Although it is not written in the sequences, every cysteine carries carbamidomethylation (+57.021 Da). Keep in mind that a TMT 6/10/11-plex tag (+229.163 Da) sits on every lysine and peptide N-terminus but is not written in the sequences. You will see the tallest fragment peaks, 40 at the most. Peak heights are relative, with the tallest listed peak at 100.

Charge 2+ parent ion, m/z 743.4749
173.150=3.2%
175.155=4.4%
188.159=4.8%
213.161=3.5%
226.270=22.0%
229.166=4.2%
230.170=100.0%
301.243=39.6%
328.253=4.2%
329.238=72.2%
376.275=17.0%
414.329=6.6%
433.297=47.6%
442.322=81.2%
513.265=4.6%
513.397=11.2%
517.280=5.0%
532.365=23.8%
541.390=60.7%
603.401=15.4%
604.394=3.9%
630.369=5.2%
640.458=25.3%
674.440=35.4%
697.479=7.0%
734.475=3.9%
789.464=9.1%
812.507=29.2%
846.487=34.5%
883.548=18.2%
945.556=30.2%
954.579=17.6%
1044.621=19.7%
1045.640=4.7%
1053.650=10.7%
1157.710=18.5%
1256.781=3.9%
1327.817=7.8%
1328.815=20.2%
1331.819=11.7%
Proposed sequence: VLVVGDAAVGK
Assignment confidence: 0.99
Modified residues: only the fixed ones | Formula: C62[13C]8H122N14[15N]2O18 | Monoisotopic mass: 1484.9332 Da | Matched intensity: 87% | Neutral mass: 1484.935 Da | Order not shown by the fragments: none
Annotated peaks:
tag ion	230.170
b2	442.322
b1	329.238
b3	541.390
y2	433.297
a1	301.243
y5	674.440
y7	846.487
y8	945.556
b6	812.507
b4	640.458
y3	532.365
y9	1044.621
y10	1157.710
b7	883.548
b8	954.579
y1	376.275
y4	603.401
a3	513.397
b9	1053.650
y6	789.464
b5	697.479
a2	414.329
internal LV	213.161

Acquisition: Sample: Homo sapiens. Experimental condition: strain: SaOS-2; material: osteosarcoma cells; tmt mix: MST4 overexpression and empty vector control, three replicates each. The proteins underwent trypsin digestion. Measured on Orbitrap Fusion (HCD).